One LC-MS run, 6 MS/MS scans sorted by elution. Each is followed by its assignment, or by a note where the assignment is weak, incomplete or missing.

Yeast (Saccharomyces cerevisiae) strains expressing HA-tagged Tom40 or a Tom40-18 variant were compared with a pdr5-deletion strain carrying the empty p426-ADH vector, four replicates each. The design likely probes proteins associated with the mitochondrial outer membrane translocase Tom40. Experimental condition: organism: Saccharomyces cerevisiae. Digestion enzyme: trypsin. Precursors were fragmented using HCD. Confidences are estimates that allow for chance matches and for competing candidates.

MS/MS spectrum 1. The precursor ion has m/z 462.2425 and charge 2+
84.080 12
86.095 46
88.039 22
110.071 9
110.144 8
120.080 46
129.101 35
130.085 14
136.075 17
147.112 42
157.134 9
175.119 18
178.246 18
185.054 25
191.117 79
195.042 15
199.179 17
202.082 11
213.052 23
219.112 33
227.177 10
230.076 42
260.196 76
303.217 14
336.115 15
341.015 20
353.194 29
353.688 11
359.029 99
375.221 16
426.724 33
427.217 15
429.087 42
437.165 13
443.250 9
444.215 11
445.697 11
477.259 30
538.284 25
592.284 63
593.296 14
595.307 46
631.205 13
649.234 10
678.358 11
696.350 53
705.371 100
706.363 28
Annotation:
m/z 175.119: y1
m/z 303.217: y2
m/z 477.259: y3
m/z 592.284: y4
m/z 705.371: y5
m/z 353.194: y5++
m/z 426.724: y6++
m/z 219.112: b2
m/z 191.117: a2
m/z 84.080: imm(K-NH3)
m/z 86.095: imm(L/I)
m/z 88.039: imm(D)
m/z 120.080: imm(F)
Top hit: AFLDC[+71.0371]KR
Posterior probability: 90%
Other contenders: -

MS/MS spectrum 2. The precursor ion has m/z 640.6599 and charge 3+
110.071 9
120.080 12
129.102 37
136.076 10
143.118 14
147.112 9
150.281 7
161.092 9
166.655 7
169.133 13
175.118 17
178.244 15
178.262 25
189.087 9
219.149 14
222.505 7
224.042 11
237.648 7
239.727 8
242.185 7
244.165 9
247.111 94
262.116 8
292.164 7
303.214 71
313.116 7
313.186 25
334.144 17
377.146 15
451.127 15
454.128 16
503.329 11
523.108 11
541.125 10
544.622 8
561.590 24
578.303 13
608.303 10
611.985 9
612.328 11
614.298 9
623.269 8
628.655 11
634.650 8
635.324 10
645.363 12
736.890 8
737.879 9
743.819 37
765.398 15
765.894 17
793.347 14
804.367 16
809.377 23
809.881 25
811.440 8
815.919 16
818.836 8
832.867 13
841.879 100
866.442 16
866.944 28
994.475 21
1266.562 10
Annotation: nothing assigned
Top hit: not identified

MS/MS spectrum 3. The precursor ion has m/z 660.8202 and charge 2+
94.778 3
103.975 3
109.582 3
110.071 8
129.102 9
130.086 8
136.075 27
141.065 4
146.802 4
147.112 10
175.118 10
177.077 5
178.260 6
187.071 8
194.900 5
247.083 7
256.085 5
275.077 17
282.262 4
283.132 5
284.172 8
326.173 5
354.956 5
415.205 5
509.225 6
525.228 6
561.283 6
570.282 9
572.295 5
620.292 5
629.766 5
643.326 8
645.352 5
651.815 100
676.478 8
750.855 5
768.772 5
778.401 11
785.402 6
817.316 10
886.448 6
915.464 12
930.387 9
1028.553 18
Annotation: nothing assigned
Top hit: unidentified

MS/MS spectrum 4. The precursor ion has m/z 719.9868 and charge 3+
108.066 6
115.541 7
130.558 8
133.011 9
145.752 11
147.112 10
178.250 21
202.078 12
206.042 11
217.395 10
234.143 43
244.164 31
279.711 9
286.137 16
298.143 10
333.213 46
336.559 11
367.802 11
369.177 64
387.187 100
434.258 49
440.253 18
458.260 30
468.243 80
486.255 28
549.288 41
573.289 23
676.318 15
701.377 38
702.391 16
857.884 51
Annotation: nothing assigned
Top hit: not identified

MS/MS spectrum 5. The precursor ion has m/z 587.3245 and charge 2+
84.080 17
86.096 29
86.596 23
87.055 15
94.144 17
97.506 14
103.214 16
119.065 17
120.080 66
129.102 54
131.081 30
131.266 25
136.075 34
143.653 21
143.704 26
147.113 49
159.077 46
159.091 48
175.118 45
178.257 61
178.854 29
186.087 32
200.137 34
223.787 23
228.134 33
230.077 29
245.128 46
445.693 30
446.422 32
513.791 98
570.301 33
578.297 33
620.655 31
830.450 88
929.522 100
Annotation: nothing assigned
Top hit: no reliable match

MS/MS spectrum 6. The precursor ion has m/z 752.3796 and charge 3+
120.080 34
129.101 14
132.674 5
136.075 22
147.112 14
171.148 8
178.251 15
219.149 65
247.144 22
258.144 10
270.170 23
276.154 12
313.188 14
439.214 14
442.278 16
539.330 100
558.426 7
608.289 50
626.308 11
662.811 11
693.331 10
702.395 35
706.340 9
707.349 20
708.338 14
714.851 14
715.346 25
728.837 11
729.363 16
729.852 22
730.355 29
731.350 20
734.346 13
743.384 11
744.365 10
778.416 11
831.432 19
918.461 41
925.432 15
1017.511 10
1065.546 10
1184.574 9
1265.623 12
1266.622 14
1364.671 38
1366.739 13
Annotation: nothing assigned
Top hit: no peptide assigned